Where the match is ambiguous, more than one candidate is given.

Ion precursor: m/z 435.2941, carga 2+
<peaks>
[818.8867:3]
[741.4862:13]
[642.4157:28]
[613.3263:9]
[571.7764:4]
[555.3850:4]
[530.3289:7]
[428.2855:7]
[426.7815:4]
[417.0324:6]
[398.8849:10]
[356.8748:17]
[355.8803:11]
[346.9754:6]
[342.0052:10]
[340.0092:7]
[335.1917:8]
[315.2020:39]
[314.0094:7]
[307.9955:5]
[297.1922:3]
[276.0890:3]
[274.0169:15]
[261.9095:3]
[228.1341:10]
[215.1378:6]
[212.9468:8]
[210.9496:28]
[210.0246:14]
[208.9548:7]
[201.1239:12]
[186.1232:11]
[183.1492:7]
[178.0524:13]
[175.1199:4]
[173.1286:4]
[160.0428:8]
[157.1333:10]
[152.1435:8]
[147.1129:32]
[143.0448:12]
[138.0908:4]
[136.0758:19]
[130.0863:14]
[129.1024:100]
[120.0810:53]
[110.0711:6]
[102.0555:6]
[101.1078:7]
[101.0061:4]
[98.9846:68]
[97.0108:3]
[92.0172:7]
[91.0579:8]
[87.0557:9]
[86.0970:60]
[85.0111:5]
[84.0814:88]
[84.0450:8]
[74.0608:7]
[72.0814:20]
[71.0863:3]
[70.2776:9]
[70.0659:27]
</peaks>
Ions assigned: 129.1024: y1-18, 84.0814: imm K-17, 86.0970: imm L/I, 315.2020: y3, 147.1129: y1, 642.4157: y6, 70.0659: imm P, 72.0814: imm V, 130.0863: y1-17, 741.4862: y7, 201.1239: y2-17, 428.2855: y4, 74.0608: imm T, 101.1078: a1, 555.3850: b5, 426.7815: prec-17(2+), 297.1922: y3-18
Call: KVTILPAK [near certain]
Chemical formula: C41H76N10O10 | Share of listed intensity explained: 49% | Cleavages seen: 5 of 7 | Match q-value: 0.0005 | Protein match: Concanavalin A-like lectin/glucanases superfamily protein (SAMN05444388_105304, A0A1M5PB71) | Residues: 234-241 | Species: Flavobacterium johnsoniae | Neutral mass: 868.574 Da

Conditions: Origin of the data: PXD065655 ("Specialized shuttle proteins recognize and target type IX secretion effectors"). The sample derives from Flavobacterium johnsoniae. Experimental condition: strain: CJ1827 (streptomycin-resistant derivative of ATCC 17061); material: cell lysate; medium: Casitone Yeast Extract (CYE); extract: anti-GFP co-immunoprecipitation after DSSO cross-linking. Enzyme: trypsin. Mass spectrometer used: Q Exactive Plus. Note that fragments of known charge are reported as if singly charged.